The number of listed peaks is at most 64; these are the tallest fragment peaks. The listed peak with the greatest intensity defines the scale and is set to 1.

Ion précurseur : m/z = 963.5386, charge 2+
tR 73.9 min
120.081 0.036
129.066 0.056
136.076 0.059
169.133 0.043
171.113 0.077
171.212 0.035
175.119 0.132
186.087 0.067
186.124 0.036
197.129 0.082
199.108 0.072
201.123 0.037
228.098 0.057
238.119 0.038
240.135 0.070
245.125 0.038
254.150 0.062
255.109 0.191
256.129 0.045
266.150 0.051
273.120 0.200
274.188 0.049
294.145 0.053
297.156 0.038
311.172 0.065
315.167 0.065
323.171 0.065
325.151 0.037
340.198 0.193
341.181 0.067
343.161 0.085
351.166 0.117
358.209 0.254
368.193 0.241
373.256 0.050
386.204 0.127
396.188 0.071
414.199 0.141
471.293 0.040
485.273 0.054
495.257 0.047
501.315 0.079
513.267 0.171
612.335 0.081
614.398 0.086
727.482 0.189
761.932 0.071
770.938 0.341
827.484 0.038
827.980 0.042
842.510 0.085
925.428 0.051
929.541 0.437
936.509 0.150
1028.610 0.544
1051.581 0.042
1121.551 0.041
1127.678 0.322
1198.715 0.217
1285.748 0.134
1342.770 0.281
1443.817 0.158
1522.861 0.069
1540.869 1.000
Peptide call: GAGSLPTGSAVVSDIIQVVR
Match probability: 99%
Lower-ranked matches: n/a
Modified residues: none
Formula: C83H144N24O28
Mass error: +2.3 ppm
Share of listed intensity explained: 78%
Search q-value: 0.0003
Measured neutral mass: 1925.063 Da
Order not shown by the fragments: G1-A2
Ions assigned:
175.119 → y1
274.188 → y2
373.256 → y3
501.315 → y4
614.398 → y5
727.482 → y6
842.510 → y7
929.541 → y8
1028.610 → y9
1127.678 → y10
1198.715 → y11
1285.748 → y12
1342.770 → y13
1443.817 → y14
1540.869 → y15
770.938 → y15++
827.484 → y16++
129.066 → b2
186.087 → b3
273.120 → b4
386.204 → b5
1522.861 → y15-H2O
761.932 → y15-H2O++
255.109 → b4-H2O
368.193 → b5-H2O
245.125 → a4
358.209 → a5
171.113 → int. AV
199.108 → int. PT
201.123 → int. SL
238.119 → int. PTG-H2O
256.129 → int. PTG
315.167 → int. GSAV
343.161 → int. PTGS
414.199 → int. PTGSA
513.267 → int. PTGSAV
827.980 → y16++ isotope

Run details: Protein digestion was performed with trypsin. Fragmentation by HCD; spectra measured on Orbitrap Exploris 480.